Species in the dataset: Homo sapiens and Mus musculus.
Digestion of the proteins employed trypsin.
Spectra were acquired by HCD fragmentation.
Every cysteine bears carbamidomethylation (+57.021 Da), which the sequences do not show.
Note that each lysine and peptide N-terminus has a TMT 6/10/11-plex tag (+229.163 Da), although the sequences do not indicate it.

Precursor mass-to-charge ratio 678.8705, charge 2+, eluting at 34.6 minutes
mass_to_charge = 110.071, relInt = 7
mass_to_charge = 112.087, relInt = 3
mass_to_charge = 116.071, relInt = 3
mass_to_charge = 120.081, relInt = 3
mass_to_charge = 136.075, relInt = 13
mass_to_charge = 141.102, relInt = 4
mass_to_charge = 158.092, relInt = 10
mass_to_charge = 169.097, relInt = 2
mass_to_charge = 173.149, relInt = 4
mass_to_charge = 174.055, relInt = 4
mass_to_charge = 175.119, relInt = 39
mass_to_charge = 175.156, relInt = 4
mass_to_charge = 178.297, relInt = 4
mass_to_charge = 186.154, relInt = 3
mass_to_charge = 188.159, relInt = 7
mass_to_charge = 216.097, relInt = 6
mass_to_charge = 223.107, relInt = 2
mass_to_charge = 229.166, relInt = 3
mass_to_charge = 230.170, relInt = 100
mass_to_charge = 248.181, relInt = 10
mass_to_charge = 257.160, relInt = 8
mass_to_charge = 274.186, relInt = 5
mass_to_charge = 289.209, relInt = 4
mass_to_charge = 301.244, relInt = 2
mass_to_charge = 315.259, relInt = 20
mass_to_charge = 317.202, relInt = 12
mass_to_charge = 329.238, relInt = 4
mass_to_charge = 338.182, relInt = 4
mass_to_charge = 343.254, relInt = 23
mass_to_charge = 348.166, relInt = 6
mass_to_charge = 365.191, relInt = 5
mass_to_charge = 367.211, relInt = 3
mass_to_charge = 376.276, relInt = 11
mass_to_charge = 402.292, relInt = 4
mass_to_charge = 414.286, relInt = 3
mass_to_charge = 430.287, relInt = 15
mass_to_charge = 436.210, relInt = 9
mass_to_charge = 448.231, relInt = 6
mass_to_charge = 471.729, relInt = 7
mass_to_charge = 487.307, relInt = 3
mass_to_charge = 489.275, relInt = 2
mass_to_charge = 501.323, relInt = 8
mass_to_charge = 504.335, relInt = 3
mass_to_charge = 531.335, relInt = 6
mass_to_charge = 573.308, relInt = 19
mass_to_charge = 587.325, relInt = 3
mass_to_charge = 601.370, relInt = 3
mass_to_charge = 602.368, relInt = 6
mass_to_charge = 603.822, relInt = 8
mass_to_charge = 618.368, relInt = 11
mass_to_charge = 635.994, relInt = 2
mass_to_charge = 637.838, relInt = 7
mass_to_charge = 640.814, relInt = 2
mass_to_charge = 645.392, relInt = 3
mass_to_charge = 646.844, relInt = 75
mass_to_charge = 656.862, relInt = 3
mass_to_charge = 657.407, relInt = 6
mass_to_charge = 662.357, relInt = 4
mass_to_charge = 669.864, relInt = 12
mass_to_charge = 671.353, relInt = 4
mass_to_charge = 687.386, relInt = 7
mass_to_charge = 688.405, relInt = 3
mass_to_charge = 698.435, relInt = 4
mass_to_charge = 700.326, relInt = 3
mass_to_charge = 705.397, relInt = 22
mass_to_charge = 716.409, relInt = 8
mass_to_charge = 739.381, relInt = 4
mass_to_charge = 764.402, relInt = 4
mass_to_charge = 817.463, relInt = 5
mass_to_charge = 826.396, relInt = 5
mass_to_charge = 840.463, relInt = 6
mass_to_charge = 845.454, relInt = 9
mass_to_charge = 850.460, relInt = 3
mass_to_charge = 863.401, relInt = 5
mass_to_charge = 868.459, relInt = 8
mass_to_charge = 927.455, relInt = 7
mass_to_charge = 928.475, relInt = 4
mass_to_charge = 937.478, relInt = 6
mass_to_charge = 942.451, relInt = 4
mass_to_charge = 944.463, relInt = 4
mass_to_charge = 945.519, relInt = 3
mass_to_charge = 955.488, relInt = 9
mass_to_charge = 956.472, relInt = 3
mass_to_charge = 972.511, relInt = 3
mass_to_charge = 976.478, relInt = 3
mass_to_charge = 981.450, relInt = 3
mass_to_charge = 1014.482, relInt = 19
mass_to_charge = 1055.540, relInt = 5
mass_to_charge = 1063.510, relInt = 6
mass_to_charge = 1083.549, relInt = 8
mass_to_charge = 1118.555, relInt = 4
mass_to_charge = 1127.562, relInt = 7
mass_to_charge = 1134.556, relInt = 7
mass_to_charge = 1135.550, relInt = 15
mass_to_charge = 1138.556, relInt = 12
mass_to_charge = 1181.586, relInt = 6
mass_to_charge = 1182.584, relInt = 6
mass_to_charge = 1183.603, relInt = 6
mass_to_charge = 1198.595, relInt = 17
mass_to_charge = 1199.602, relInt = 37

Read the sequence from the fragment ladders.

Neutral mass 1355.726 Da (precursor m/z 678.8705, 2+).

In the y series, reading runs from the C-terminus and begins at water plus a proton (19.018):
y1 175.119: +156.101 = R
y2 274.186: +99.067 = V
y4 489.275: +215.089 = possibly N + T, or Q + S
y6 739.381: +250.106 = possibly S + Y
y7 826.396: +87.015 = S
y8 927.455: +101.059 = T
y9 1014.482: +87.027 = S
Mass difference, last y ion to MH+: 342.25 = L/I with the terminal +229.16

Here is the b series, read from the N-terminus and starting from a proton (1.007):
b1 343.254: +342.247 = L/I with the terminal +229.16
b2 430.287: +87.033 = S
b3 531.335: +101.048 = T
b4 618.368: +87.033 = S
b5 705.397: +87.029 = S
b6 868.459: +163.062 = Y
b7 955.488: +87.029 = S
b8 1083.549: +128.061 = Q
Last b ion to whole peptide (MH+, less water): 255.17 = possibly R + V

This spectrum was matched to LSTSSYSQVR, which has a computed mass of 1355.725 Da. Telling L from I takes more than these masses.

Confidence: confident
Identified fragments:
mz,ion
175.12,y1
274.19,y2
489.28,y4
739.38,y6
826.40,y7
927.46,y8
1014.48,y9
343.25,b1
430.29,b2
531.34,b3
618.37,b4
705.40,b5
868.46,b6
955.49,b7
1083.55,b8
158.09,y1-NH3
257.16,y2-NH3
687.39,b5-H2O
850.46,b6-H2O
937.48,b7-H2O
315.26,a1
402.29,a2
840.46,a6
669.86,p-H2O^2
112.09,imm(R-NH3)
136.08,imm(Y)
230.17,cleaved tag